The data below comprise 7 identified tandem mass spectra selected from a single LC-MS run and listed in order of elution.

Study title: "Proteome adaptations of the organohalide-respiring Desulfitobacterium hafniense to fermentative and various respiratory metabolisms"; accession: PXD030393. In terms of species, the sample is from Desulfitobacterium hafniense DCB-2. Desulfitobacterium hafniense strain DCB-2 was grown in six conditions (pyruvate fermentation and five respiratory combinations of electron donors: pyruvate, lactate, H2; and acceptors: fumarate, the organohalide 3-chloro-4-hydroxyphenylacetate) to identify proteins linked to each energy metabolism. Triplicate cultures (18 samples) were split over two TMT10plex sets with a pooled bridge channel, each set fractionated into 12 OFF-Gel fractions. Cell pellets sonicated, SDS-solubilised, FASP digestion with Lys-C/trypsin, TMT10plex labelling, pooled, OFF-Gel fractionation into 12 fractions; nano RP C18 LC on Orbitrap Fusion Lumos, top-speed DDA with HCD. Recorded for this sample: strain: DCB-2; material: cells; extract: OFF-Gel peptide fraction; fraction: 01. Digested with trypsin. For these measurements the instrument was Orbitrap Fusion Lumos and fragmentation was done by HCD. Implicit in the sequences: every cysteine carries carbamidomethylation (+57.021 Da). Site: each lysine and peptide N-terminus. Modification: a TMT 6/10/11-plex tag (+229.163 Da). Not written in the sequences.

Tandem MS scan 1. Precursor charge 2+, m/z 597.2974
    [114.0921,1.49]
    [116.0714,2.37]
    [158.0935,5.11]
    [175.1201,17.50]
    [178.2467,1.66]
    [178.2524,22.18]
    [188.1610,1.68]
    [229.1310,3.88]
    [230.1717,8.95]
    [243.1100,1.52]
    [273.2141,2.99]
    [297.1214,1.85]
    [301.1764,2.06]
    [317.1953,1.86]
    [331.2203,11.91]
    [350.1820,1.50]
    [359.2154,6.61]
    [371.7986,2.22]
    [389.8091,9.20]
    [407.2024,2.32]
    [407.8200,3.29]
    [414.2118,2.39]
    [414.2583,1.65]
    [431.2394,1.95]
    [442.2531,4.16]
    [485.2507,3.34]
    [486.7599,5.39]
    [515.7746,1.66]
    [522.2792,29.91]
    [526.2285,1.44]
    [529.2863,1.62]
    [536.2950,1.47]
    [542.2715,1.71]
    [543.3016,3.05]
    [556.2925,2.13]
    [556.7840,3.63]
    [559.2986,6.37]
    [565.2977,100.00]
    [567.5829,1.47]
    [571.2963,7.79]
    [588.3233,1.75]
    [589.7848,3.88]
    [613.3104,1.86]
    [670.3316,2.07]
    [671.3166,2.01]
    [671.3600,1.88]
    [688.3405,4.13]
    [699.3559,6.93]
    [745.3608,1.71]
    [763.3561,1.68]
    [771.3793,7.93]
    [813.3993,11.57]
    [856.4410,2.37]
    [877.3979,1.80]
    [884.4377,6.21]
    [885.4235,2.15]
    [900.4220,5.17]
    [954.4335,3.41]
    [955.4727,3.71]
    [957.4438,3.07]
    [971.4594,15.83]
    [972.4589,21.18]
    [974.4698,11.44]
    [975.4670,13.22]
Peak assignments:
mz,ion
175.1201,y1 +R
317.1953,y3 +AA
431.2394,y4 +N
559.2986,y5 +Q
688.3405,y6 +E
359.2154,b1 +E
763.3561,b4 +M[Oxidation]EQ
877.3979,b5 +N
158.0935,y1-NH3
229.1310,y2-NH3
414.2118,y4-NH3
542.2715,y5-NH3
670.3316,y6-H2O
671.3166,y6-NH3
771.3793,y7-CH4SO
442.2531,b2-CH4SO
571.2963,b3-CH4SO
699.3559,b4-CH4SO
813.3993,b5-CH4SO
884.4377,b6-CH4SO
955.4727,b7-CH4SO
331.2203,a1
565.2977,precursor-CH4SO++
230.1717,tag ion
Peptide: EM[Oxidation]EQNAAR
Est. probability: 99%
Modifications: oxidation on M2; Chemical formula: C44[13C]4H81N14[15N]O18S; Calculated monoisotopic mass: 1192.5709 Da; Explained intensity: 53%; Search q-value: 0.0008

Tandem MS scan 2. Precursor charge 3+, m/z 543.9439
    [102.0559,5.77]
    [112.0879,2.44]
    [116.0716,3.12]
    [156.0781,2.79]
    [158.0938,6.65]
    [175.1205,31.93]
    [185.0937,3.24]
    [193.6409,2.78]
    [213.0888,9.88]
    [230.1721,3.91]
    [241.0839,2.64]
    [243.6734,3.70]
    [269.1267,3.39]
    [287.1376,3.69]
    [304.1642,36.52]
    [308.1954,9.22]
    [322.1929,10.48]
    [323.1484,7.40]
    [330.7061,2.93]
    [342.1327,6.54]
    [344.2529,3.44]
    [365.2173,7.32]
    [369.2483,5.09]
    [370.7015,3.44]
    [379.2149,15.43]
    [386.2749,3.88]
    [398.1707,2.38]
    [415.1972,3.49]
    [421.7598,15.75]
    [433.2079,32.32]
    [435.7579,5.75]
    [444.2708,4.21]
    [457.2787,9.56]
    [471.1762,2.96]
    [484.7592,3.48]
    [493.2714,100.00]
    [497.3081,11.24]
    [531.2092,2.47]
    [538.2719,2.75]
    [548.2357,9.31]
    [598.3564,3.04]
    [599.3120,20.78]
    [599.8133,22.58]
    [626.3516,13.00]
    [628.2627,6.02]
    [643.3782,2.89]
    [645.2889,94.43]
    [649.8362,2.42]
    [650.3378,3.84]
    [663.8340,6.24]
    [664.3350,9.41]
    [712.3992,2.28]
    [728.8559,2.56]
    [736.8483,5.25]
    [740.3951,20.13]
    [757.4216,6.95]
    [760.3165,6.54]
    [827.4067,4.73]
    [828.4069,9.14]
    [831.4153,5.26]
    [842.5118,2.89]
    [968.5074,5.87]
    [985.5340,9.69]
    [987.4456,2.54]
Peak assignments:
mz,ion
175.1205,y1 +R
304.1642,y2 +E
433.2079,y3 +E
548.2357,y4 +D
645.2889,y5 +P
323.1484,y5++
760.3165,y6 +D
987.4456,y8 +NL
386.2749,b1 +R
193.6409,b1++
643.3782,b3 +QE
322.1929,b3++
757.4216,b4 +N
379.2149,b4++
435.7579,b5++ +L
985.5340,b6 +D
493.2714,b6++
599.3120,b8++ +PD
663.8340,b9++ +E
158.0938,y1-NH3
287.1376,y2-NH3
415.1972,y3-H2O
531.2092,y4-NH3
628.2627,y5-NH3
497.3081,b2-NH3
626.3516,b3-NH3
740.3951,b4-NH3
370.7015,b4-NH3++
968.5074,b6-NH3
484.7592,b6-NH3++
538.2719,precursor-NH3+++
185.0937,DP-CO internal
213.0888,DP internal
342.1327,PDE internal
471.1762,PDEE internal
102.0559,imm(E)
112.0879,imm(R-NH3)
230.1721,tag ion
599.8133,b8++ M+1
664.3350,b9++ M+1
Peptide: RQENLDPDEER
Est. probability: 99%
Modifications: only the fixed ones; Chemical formula: C63[13C]4H109N20[15N]O26; Calculated monoisotopic mass: 1628.7957 Da; Explained intensity: 83%; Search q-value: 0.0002

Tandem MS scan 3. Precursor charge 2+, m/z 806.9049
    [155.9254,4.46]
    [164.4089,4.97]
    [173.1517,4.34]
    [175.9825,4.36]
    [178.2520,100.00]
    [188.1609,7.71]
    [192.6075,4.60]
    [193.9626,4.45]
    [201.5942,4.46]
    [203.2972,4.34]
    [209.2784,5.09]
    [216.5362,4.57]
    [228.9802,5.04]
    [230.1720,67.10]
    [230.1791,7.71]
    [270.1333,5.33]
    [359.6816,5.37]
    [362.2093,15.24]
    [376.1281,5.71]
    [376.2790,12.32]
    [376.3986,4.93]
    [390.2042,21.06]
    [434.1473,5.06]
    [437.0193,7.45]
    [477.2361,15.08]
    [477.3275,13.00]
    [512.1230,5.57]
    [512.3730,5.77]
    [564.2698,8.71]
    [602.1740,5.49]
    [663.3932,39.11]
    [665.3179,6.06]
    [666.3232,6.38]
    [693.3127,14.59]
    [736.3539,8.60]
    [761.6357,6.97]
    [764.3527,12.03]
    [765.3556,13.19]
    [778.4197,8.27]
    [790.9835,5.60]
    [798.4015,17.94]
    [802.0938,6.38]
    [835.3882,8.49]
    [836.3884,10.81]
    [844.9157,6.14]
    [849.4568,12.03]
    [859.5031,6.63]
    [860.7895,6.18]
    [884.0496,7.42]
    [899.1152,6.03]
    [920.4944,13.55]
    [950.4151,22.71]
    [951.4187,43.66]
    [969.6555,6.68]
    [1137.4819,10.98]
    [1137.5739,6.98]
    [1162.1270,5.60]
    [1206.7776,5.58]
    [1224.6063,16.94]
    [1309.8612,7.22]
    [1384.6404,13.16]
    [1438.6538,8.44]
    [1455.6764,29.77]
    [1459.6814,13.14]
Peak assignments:
mz,ion
376.2790,y1 +K
477.3275,y2 +T
663.3932,y4 +GE
778.4197,y5 +D
849.4568,y6 +A
920.4944,y7 +A
390.2042,b1 +C
477.2361,b2 +S
564.2698,b3 +S
693.3127,b4 +E
764.3527,b5 +A
835.3882,b6 +A
950.4151,b7 +D
362.2093,a1
665.3179,a4
736.3539,a5
230.1720,tag ion
Peptide: CSSEAADGETK
Est. probability: 99%
Modifications: only the fixed ones; Chemical formula: C59[13C]8H111N15[15N]2O26S; Calculated monoisotopic mass: 1611.7816 Da; Explained intensity: 38%; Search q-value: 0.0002

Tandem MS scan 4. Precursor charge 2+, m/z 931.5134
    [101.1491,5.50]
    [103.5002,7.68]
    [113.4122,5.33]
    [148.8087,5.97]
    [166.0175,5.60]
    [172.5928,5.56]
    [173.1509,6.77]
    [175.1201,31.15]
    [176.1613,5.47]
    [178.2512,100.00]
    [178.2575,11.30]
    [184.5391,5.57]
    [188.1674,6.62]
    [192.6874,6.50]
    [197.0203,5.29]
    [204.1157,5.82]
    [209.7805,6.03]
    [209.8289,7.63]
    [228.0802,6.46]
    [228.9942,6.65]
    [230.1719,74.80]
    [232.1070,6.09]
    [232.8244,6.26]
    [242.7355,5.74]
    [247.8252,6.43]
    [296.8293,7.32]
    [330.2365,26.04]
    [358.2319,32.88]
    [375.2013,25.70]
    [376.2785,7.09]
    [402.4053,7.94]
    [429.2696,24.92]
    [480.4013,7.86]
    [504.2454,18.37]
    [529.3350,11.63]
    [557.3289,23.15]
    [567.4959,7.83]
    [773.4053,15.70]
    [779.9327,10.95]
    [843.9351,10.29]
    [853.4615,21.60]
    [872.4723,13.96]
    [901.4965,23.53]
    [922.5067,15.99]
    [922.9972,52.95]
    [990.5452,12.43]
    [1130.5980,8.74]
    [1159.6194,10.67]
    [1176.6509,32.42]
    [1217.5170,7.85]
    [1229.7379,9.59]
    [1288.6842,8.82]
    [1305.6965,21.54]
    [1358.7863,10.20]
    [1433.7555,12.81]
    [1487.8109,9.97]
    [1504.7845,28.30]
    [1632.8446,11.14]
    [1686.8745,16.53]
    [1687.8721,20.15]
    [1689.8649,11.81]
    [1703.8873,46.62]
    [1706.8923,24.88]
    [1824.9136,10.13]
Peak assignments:
mz,ion
175.1201,y1 +R
375.2013,y3 +AE
504.2454,y4 +E
990.5452,y6 +KE
1176.6509,y8 +SV
1305.6965,y9 +E
1433.7555,y10 +Q
1504.7845,y11 +A
358.2319,b1 +Q
429.2696,b2 +A
557.3289,b3 +Q
773.4053,b5 +ES
872.4723,b6 +V
1229.7379,b7 +K
1358.7863,b8 +E
1487.8109,b9 +E
779.9327,b10++ +A
1159.6194,y8-NH3
330.2365,a1
529.3350,a3
922.5067,precursor-H2O++
922.9972,precursor-NH3++
230.1719,tag ion
Peptide: QAQESVKEEAER
Est. probability: 99%
Modifications: only the fixed ones; Chemical formula: C72[13C]8H134N20[15N]2O28; Calculated monoisotopic mass: 1860.9947 Da; Explained intensity: 51%; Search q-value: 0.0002

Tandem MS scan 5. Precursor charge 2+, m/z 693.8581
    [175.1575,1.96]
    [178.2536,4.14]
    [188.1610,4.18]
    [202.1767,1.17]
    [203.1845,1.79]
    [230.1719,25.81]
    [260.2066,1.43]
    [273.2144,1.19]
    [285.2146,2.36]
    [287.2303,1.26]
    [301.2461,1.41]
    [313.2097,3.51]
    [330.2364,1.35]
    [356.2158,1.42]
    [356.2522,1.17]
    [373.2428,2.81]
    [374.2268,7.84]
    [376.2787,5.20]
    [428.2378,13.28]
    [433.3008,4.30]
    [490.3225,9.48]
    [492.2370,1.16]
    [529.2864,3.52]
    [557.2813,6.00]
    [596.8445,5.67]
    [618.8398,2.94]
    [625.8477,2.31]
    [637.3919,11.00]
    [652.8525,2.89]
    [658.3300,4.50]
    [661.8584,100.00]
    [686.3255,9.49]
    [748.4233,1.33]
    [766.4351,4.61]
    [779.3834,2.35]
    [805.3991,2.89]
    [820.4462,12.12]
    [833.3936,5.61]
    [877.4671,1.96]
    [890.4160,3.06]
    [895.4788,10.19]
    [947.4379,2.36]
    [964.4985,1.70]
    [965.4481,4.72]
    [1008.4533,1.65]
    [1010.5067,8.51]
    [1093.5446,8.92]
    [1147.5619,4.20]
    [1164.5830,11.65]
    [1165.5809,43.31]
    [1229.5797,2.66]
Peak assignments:
mz,ion
376.2787,y1 +K
433.3008,y2 +G
490.3225,y3 +G
637.3919,y4 +F
766.4351,y5 +E
895.4788,y6 +E
1010.5067,y7 +D
492.2370,b2 +M[Oxidation]D
748.4233,y5-H2O
877.4671,y6-H2O
428.2378,b2-CH4SO
557.2813,b3-CH4SO
686.3255,b4-CH4SO
833.3936,b5-CH4SO
890.4160,b6-CH4SO
947.4379,b7-CH4SO
661.8584,precursor-CH4SO++
230.1719,tag ion
Peptide: M[Oxidation]DEEFGGK
Est. probability: 99%
Modifications: oxidation on M1; Chemical formula: C54[13C]8H97N11[15N]2O20S; Calculated monoisotopic mass: 1385.6903 Da; Explained intensity: 59%; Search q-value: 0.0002

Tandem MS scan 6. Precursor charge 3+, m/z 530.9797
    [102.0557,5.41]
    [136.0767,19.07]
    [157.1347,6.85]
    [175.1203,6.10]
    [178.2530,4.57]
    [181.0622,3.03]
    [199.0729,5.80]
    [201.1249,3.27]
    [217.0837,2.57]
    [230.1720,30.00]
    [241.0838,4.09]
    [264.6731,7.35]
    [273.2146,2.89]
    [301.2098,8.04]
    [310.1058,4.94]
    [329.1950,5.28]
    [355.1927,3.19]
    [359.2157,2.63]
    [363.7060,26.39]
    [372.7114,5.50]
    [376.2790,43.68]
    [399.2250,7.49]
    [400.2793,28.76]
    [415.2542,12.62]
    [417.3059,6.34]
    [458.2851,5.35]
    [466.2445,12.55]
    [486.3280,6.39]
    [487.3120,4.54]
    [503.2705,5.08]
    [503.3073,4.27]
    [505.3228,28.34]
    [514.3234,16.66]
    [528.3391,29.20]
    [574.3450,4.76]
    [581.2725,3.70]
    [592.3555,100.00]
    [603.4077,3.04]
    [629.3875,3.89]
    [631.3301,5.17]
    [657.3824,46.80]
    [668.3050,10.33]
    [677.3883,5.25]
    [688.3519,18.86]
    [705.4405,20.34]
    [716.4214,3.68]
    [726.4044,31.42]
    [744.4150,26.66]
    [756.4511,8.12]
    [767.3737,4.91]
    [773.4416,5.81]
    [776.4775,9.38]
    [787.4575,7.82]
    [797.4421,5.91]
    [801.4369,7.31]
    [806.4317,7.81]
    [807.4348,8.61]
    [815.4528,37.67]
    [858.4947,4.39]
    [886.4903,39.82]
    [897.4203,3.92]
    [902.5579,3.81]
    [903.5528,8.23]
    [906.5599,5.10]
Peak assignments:
mz,ion
376.2790,y1 +K
505.3228,y2 +E
592.3555,y3 +S
705.4405,y4 +I
776.4775,y5 +A
301.2098,b1 +A
400.2793,b2 +V
528.3391,b3 +Q
657.3824,b4 +E
744.4150,b5 +S
815.4528,b6 +A
886.4903,b7 +A
487.3120,y2-H2O
574.3450,y3-H2O
415.2542,y6-H2O++
726.4044,b5-H2O
797.4421,b6-H2O
273.2146,a1
629.3875,a4
716.4214,a5
787.4575,a6
858.4947,a7
199.0729,ES-H2O internal
201.1249,IS internal
217.0837,ES internal
102.0557,imm(E)
230.1720,tag ion
Peptide: AVQESAAISEK
Est. probability: 99%
Modifications: only the fixed ones; Chemical formula: C63[13C]8H121N15[15N]2O23; Calculated monoisotopic mass: 1589.9030 Da; Explained intensity: 67%; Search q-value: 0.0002

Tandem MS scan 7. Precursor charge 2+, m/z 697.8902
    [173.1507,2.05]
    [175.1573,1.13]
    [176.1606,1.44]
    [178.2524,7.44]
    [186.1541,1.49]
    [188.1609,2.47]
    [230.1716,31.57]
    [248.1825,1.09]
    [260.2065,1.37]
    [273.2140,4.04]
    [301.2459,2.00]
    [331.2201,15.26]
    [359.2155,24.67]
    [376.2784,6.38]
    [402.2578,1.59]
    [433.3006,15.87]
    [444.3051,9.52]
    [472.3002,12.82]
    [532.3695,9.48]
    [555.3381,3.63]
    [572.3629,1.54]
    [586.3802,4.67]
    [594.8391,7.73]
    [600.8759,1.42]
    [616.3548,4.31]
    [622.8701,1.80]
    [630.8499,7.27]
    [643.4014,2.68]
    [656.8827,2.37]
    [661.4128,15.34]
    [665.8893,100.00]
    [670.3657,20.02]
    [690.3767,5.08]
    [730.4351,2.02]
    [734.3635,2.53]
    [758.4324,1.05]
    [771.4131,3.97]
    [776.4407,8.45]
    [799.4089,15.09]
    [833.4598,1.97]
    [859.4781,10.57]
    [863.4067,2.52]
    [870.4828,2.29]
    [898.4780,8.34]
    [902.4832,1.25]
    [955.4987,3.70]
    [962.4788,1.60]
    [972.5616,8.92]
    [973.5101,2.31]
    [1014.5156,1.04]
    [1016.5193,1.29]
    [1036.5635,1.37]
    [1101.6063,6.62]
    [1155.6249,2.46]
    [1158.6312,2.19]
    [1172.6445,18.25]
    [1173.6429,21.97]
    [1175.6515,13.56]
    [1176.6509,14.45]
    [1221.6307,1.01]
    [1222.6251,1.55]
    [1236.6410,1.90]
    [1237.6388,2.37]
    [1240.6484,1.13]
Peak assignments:
mz,ion
376.2784,y1 +K
433.3006,y2 +G
532.3695,y3 +V
661.4128,y4 +E
776.4407,y5 +D
1036.5635,y7 +LM[Oxidation]
359.2155,b1 +E
472.3002,b2 +L
734.3635,b4 +M[Oxidation]D
863.4067,b5 +E
962.4788,b6 +V
643.4014,y4-H2O
758.4324,y5-H2O
859.4781,y6-CH4SO
972.5616,y7-CH4SO
555.3381,b3-CH4SO
670.3657,b4-CH4SO
799.4089,b5-CH4SO
898.4780,b6-CH4SO
955.4987,b7-CH4SO
331.2201,a1
444.3051,a2
665.8893,precursor-CH4SO++
230.1716,tag ion
Peptide: ELM[Oxidation]DEVGK
Est. probability: 99%
Modifications: oxidation on M3; Chemical formula: C54[13C]8H105N11[15N]2O20S; Calculated monoisotopic mass: 1393.7529 Da; Explained intensity: 67%; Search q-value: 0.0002